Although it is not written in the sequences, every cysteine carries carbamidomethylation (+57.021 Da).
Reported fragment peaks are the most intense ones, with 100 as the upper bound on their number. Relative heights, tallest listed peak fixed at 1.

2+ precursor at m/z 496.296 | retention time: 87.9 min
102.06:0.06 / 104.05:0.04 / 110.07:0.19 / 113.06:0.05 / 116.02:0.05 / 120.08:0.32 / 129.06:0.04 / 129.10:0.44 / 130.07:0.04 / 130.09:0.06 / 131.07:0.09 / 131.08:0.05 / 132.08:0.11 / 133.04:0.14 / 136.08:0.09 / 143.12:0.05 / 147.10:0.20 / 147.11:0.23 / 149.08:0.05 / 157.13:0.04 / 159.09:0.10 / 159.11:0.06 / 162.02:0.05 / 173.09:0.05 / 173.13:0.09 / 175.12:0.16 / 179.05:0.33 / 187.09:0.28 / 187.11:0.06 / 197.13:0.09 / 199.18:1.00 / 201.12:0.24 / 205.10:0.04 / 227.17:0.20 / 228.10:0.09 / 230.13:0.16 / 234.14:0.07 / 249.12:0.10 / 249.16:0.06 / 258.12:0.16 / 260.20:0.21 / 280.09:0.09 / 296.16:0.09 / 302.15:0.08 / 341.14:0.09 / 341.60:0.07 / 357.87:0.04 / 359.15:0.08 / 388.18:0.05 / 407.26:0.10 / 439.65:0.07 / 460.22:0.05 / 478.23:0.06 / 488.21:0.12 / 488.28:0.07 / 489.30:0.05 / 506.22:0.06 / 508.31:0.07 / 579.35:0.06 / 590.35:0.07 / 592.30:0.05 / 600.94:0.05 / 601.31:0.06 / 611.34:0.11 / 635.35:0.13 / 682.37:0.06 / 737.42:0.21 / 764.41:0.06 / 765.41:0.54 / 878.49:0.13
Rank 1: LLGEATFIK [0.99]
Theoretical neutral mass: 990.5750 Da
Share of listed intensity explained: 40%
Cleavages seen: 7 of 8
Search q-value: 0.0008
From protein: AAA+ ATPase domain-containing protein (CHLRE_06g265950v5, A0A2K3DN16)
Location: 3467-3475
Taxon: Chlamydomonas reinhardtii
Precursor neutral mass: 990.577 Da
Stretches of unproven order: G3-E4
What each peak is:
147.11: y1
260.20: y2
407.26: y3
508.31: y4
579.35: y5
765.41: y7
878.49: y8
227.17: b2
129.10: y1-H2O
130.09: y1-NH3
199.18: a2
359.15: GEAT internal
102.06: Imm-E
120.08: Imm-F

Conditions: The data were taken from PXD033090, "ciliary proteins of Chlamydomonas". The biological material was derived from Chlamydomonas reinhardtii. Conditions of this sample: strain: 21gr (CC-1690, mt+); genotype: wild type; material: cilia. Cleavage enzyme: trypsin. Spectra from Q Exactive HF, fragmentation method HCD.